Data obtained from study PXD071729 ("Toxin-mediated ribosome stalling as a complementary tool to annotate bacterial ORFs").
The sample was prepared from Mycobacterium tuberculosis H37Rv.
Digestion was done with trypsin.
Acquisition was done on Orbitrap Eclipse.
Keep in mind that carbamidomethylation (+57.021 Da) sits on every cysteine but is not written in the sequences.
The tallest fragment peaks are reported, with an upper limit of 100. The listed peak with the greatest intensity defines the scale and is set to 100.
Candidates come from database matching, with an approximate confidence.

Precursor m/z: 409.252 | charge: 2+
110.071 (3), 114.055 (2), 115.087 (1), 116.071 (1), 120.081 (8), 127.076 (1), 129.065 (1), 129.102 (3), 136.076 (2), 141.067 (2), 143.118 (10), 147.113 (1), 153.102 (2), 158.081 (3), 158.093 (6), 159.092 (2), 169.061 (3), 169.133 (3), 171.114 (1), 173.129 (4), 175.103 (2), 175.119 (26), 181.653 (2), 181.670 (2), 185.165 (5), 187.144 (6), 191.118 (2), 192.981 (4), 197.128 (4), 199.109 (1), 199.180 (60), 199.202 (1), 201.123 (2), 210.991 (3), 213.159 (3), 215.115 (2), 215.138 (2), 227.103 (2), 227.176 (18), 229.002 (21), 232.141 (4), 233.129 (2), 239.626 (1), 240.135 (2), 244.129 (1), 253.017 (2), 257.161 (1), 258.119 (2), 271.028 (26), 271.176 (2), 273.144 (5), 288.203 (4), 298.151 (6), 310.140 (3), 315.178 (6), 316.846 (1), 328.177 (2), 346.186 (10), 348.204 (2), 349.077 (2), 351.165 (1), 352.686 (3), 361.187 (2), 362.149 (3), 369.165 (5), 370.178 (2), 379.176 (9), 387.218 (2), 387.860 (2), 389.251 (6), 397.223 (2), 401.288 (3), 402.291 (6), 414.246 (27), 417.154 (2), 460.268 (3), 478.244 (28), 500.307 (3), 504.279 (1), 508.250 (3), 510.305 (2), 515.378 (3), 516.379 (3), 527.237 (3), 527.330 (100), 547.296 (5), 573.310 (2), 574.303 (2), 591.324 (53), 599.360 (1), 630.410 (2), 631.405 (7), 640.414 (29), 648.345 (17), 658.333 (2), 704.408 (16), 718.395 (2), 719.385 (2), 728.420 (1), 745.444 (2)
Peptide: ILIVM[Oxidation]GR
Confidence: 0.99
Lower-ranked matches: nothing close
Modified residues: oxidation on M5
Formula: C36H68N10O9S
Calculated monoisotopic mass: 816.4891 Da
Taxon: Mycobacterium tuberculosis
Neutral mass: 816.489 Da
Order not shown by the fragments: none
Assignments: 527.33: y5-64, 199.18: a2, 591.32: y5, 640.41: y6-64, 478.24: y4, 414.25: y4-64, 175.12: y1, 227.18: b2, 704.41: y6, 379.18: y3, 158.09: y1-17, 315.18: y3-64, 232.14: y2, 362.15: y3-17, 215.12: y2-17, 574.30: y5-17, 239.63: y4(2+)